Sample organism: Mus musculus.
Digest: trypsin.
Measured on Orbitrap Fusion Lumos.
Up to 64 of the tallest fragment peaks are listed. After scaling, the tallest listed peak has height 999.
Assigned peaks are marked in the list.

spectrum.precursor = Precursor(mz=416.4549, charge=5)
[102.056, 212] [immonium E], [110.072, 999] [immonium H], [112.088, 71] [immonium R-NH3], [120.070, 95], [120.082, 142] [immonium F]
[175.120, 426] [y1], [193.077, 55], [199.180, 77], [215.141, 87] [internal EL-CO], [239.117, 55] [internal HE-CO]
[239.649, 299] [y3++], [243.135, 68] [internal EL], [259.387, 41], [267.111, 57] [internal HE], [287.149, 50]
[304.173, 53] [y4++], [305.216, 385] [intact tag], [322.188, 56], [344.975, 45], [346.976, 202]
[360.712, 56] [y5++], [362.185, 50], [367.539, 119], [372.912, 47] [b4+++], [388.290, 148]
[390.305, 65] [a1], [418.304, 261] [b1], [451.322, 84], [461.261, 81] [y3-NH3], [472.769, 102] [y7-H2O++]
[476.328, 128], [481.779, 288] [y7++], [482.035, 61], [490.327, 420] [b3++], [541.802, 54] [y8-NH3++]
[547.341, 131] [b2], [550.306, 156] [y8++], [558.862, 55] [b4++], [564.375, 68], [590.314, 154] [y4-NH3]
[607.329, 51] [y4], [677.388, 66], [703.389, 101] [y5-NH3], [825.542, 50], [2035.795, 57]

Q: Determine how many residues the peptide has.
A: A total of 11 residues.

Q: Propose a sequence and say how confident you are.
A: [+304.2071]-LEK[+304.2071]HELIEFRR
Confidence: 99%

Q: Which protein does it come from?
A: Clathrin heavy chain 1 (Cltc, Q68FD5), residues 1499 to 1509 (not unique: other genes encoding it, 1).

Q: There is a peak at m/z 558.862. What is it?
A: The peak at m/z 558.862 is b4++: the first 4 residues (LEKH), charge 2+.

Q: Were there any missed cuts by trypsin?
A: 2 in total, after K3 and R10.